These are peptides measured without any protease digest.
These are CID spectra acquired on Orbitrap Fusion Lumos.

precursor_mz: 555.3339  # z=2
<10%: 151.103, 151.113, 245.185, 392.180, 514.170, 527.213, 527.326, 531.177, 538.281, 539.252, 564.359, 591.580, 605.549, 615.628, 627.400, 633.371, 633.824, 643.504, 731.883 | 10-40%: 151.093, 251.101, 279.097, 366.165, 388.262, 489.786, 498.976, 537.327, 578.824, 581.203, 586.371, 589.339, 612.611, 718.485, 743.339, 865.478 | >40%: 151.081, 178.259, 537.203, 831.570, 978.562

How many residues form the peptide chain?
The peptide has 9 residues.

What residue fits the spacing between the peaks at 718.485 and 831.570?
A gap of 113.085 fits leucine or isoleucine (L/I), residue mass 113.084.

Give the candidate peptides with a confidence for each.
DYLFKVVLI - 0.99

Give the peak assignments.
* 245.19 = y2+
* 251.10 = a2+
* 279.10 = b2+
* 392.18 = b3+
* 489.79 = b8++
* 539.25 = b4+
* 718.49 = y6+
* 831.57 = y7+
* 865.48 = b7+
* 978.56 = b8+